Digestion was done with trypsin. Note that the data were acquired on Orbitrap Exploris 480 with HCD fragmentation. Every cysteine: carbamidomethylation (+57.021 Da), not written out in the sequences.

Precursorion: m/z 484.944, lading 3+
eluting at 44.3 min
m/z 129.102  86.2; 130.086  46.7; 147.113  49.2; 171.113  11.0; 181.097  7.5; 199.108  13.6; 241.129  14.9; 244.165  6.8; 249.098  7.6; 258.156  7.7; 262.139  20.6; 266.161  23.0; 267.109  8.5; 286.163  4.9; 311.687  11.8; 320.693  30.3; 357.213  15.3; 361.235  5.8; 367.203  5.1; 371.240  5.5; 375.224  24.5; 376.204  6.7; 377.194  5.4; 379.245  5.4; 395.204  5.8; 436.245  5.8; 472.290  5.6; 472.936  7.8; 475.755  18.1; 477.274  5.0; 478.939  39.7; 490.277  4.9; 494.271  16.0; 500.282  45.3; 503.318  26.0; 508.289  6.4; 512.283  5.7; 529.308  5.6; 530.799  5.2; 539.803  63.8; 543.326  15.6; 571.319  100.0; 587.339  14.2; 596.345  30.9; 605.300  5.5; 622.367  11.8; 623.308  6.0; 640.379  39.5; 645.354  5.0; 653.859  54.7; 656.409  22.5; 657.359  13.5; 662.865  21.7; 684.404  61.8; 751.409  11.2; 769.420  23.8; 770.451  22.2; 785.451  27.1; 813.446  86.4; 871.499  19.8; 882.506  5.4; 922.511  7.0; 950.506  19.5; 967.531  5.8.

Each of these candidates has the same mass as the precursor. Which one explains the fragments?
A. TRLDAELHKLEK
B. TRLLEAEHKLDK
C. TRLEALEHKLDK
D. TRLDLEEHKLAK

Select C (TRLEALEHKLDK).

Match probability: 99%
Annotated peaks: 129.10 y1-H2O | 130.09 y1-NH3 | 147.11 y1 | 241.13 b2-NH3 | 249.10 internal-EH-H2O | 258.16 b2 | 262.14 y2 | 266.16 internal-HK | 267.11 internal-EH | 286.16 b5^2 | 311.69 y5-H2O^2 | 320.69 y5^2 | 357.21 y3-H2O | 371.24 b3 | 375.22 y3 | 376.20 y6-H2O^2 | 377.19 internal-EHK-H2O | 379.25 internal-HKL | 395.20 internal-EHK | 472.29 a4 | 475.76 b8^2 | 477.27 y8^2 | 478.94 precursor-H2O^3 | 494.27 internal-HKLD | 500.28 b4 | 503.32 y4 | 508.29 internal-LEHK | 530.80 b9-H2O^2 | 539.80 b9^2 | 543.33 a5 | 571.32 b5 | 587.34 b10-H2O^2 | 596.35 b10^2 | 622.37 y5-H2O | 640.38 y5 | 653.86 b11^2 | 656.41 a6 | 684.40 b6 | 751.41 y6-H2O | 769.42 y6 | 785.45 a7 | 813.45 b7 | 882.51 y7 | 922.51 a8 | 950.51 b8